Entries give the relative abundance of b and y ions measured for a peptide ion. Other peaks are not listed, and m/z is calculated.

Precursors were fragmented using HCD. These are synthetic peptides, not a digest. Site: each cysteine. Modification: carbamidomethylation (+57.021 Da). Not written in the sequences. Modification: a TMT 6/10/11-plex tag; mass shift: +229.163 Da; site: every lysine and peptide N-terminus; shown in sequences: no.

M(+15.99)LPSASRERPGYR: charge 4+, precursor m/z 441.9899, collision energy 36
175.119	43	y1
246.632	15	y4(2+)
311.839	5	y7(3+)
324.682	17	y5(2+)
338.182	4	y2
340.849	4	y8(3+)
364.528	17	y9(3+)
377.206	47	b1
389.204	12	y6(2+)
393.539	3	y10(3+)
395.204	9	y3
425.890	100	y11(3+)
457.585	3	b10(3+)
463.585	36	y12(3+)
490.290	29	b2
492.257	76	y4
510.770	4	y8(2+)
546.289	5	y9(2+)
559.297	3	b8(2+)
589.805	12	y10(2+)
638.331	55	y11(2+)
648.358	3	y5
674.374	5	b4
685.874	4	b10(2+)
694.873	11	y12(2+)

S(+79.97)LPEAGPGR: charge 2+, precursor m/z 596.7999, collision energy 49
175.119	100	y1
229.130	10	y5(2+)
232.140	7	y2
329.193	24	y3
342.177	3	y7(2+)
386.215	33	y4
397.169	26	b1
457.252	89	y5
510.253	7	b2
586.294	7	y6
683.347	48	y7
736.348	4	b4
796.431	10	y8

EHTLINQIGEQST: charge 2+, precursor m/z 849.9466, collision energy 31
120.066	4	y1
207.098	3	y2
335.156	10	y3
359.213	5	b1
469.269	31	b6(2+)
496.272	10	b2
521.220	2	y5
533.298	100	b7(2+)
589.840	19	b8(2+)
597.319	15	b3
618.351	13	b9(2+)
634.304	4	y6
682.872	12	b10(2+)
710.403	24	b4
746.901	4	b11(2+)
790.418	2	b12(2+)
823.488	26	b5
937.530	14	b6
1065.589	19	b7
1178.673	11	b8
1235.695	4	b9
1364.737	5	b10

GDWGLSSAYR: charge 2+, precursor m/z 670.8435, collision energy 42
175.119	99	y1
287.192	15	b1
338.182	13	y2
402.219	100	b2
409.219	10	y3
496.251	9	y4
583.283	13	y5
588.298	17	b3
645.319	92	b4
696.367	4	y6
753.389	14	y7
758.403	27	b5
845.435	17	b6
932.468	15	b7
939.468	65	y8
1003.505	6	b8
1054.495	4	y9

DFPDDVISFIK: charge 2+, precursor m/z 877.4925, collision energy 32
345.197	83	b1
376.276	72	y1
489.360	30	y2
492.266	81	b2
589.318	5	b3
636.428	23	y3
704.345	48	b4
723.460	56	y4
819.372	100	b5
836.544	31	y5
918.441	32	b6
935.613	57	y6
1031.525	28	b7
1050.640	35	y7
1118.557	15	b8
1165.667	5	y8
1262.719	64	y9
1265.625	14	b9
1378.709	17	b10
1409.788	25	y10